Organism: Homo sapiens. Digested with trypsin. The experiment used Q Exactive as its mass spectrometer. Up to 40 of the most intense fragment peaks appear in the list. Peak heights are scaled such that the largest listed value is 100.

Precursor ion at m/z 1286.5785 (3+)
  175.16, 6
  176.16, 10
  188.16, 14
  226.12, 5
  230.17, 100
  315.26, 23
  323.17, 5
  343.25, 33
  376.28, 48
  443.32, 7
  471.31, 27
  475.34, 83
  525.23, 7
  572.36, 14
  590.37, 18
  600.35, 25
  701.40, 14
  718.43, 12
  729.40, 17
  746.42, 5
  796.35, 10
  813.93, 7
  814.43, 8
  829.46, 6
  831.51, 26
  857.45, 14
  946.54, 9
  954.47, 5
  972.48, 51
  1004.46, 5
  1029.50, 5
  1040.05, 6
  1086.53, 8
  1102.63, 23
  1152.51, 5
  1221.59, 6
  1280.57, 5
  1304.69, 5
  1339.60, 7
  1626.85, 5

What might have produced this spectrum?
[TMT6plex]-LQEEQDGGS[Phospho]S[Phospho]DEDRAGPAPPGASDGVDIQDVK[TMT6plex] 0.99

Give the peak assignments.
376.28 y_1
475.34 y_2
590.37 y_3
718.43 y_4
831.51 y_5
946.54 y_6
1102.63 y_8
1304.69 y_10
1626.85 y_14
813.93 y_14^2+
1040.05 y_19^2+
343.25 b_1
471.31 b_2
600.35 b_3
729.40 b_4
857.45 b_5
972.48 b_6
1029.50 b_7
1086.53 b_8
701.40 y_4-NH3
954.47 b_6-H2O
315.26 a_1
443.32 a_2
572.36 a_3
829.46 a_5
1280.57 precursor-H2O^3+
226.12 int. AGP
323.17 int. GPAP
525.23 int. PPGASD
230.17 tag ion
814.43 y_14^2+ iso1

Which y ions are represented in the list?
y1, y2, y3, y4, y5, y6, y8, y10, y14 and y19.

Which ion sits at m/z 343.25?
Peak at m/z 343.25, assigned b_1: the first residue (L), charge 1+.

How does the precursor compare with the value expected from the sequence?
Theoretical m/z = 1286.5767, thus error = +1.4 ppm.

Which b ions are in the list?
b1, b2, b3, b4, b5, b6, b7 and b8.